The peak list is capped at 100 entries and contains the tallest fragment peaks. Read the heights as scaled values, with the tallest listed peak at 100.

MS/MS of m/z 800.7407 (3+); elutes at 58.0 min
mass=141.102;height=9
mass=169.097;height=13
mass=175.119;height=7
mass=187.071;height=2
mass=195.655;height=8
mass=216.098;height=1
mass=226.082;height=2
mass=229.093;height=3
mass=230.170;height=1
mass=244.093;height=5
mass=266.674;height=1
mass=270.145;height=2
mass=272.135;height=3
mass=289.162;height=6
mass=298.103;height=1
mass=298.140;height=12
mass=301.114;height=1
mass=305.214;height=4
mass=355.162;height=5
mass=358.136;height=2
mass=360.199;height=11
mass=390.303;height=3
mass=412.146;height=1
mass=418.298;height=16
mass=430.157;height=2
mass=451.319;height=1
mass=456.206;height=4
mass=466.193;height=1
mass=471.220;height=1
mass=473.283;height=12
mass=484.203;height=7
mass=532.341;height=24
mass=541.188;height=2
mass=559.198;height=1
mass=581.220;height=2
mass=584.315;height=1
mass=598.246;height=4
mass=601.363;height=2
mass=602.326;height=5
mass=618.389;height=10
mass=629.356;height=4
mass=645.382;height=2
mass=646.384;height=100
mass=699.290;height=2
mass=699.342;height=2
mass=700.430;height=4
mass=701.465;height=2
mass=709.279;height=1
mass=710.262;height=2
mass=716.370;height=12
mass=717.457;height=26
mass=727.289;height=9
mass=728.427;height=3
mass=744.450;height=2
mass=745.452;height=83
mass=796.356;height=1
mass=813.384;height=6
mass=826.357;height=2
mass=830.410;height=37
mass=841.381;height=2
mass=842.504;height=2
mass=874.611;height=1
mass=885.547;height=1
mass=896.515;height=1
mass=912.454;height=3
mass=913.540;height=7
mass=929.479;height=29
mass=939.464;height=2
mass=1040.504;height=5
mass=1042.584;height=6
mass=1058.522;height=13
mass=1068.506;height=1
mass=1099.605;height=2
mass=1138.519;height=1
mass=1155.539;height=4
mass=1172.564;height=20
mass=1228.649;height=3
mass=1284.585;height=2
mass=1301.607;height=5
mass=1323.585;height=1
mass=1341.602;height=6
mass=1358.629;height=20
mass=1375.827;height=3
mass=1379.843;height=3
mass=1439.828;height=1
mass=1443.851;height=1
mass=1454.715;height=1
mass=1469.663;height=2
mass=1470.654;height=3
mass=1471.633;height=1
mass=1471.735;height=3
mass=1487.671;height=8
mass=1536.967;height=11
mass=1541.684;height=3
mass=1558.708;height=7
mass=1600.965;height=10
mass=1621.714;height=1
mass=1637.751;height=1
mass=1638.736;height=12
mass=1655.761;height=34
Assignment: (+304.21)-INNVPAEGENEVNNELANR
Assignment confidence: 99%
Modifications: a TMTpro tag on the N-terminus
Chemical formula: C93[13C]7H163N29[15N]2O37
Theoretical neutral mass: 2399.2002 Da
Error: +0.0 ppm
Explained intensity: 87%
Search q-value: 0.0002
Source protein: Fam49b protein (Cyrib, B2GUZ9)
Position in protein: 168-186
Species: Rattus norvegicus
Order not shown by the fragments: none
Peak labels: 141.102 [int. PA-28]; 169.097 [int. PA]; 175.119 [y1]; 187.071 [int. EG]; 216.098 [int. EN-28]; 226.082 [int. EN-18]; 229.093 [int. NN]; 244.093 [int. EN]; 272.135 [y2-17]; 289.162 [y2]; 298.140 [int. PAE]; 301.114 [int. GEN]; 305.214 [intact tag]; 355.162 [int. PAEG]; 358.136 [int. NNE]; 360.199 [y3]; 390.303 [a1]; 418.298 [b1]; 430.157 [int. EGEN]; 471.220 [int. NNEL]; 473.283 [y4]; 484.203 [int. PAEGE]; 532.341 [b2]; 584.315 [y5-18]; 598.246 [int. PAEGEN]; 602.326 [y5]; 618.389 [a3]; 629.356 [b3-17]; 646.384 [b3]; 699.342 [y6-17]; 716.370 [y6]; 717.457 [a4]; 728.427 [b4-17]; 745.452 [b4]; 813.384 [y7-17]; 830.410 [y7]; 842.504 [b5]; 885.547 [a6]; 896.515 [b6-17]; 912.454 [y8-17]; 913.540 [b6]; 929.479 [y8]; 1040.504 [y9-18]; 1042.584 [b7]; 1058.522 [y9]; 1099.605 [b8]; 1155.539 [y10-17]; 1172.564 [y10]; 1228.649 [b9]; 1284.585 [y11-17]; 1301.607 [y11]; 1341.602 [y12-17]; 1358.629 [y12]; 1454.715 [b11-17]; 1469.663 [y13-18]; 1470.654 [y13-17]; 1471.735 [b11]; 1487.671 [y13]; 1541.684 [y14-17]; 1558.708 [y14]; 1637.751 [y15-18]; 1638.736 [y15-17]; 1655.761 [y15]

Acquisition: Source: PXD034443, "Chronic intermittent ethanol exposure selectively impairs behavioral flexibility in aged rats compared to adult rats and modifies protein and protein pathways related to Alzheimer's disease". The sample comes from Rattus norvegicus. Proteolytic enzyme: trypsin. Instrument: Q Exactive HF.